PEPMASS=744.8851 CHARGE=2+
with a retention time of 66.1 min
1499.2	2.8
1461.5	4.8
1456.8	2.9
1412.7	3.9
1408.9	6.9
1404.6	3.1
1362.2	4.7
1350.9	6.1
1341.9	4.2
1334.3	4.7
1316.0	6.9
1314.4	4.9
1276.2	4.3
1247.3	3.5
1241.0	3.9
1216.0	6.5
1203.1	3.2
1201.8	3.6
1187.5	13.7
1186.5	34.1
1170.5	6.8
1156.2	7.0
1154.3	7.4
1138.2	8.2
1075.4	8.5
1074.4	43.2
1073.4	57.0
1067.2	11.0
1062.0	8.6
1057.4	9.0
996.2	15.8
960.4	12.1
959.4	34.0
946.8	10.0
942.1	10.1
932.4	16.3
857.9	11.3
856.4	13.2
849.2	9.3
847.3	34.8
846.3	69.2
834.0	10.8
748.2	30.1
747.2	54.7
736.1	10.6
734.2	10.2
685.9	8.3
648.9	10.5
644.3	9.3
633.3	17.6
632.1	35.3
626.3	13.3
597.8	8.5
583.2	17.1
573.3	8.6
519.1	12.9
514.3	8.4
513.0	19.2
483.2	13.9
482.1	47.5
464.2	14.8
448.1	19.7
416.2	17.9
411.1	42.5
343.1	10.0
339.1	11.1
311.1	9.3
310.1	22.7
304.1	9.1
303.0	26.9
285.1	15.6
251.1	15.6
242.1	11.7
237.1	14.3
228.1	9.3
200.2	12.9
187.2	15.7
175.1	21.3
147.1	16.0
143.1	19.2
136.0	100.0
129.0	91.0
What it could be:
#1 SSQLNLVDLAGSER: 0.55
#2 QSSINLVDLAGSER: 0.45
Observed mass: 1487.756 Da
Identified fragments for the first candidate: y8 = 846.3 | y10 = 1073.4 | y7 = 747.2 | y10 isotope = 1074.4 | y6 = 632.1 | y8 isotope = 847.3 | y11 = 1186.5 | y9 = 959.4 | y7 isotope = 748.2 | b3 = 303.0 | y1 or b2 = 175.1 | y4 = 448.1 | b4 = 416.2 | y6 isotope = 633.3 | a2 = 147.1 | b3-H2O = 285.1 | y11 isotope = 1187.5 | b6-NH3 = 626.3 | y5 = 519.1 | y9 isotope = 960.4 | precursor-H2O 2+ = 736.1 | y12-H2O 2+ = 648.9 | b13 = 1314.4

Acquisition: The sample analysed here came from Xenopus laevis. Sample details: material: egg extract; extract: biotinylated H3.3 N-terminal tail peptide pull-down, streptavidin beads. The peptides result from digestion with trypsin. Recorded with HCD fragmentation (instrument: Orbitrap Fusion). Fragment tolerance: 0.5 m/z.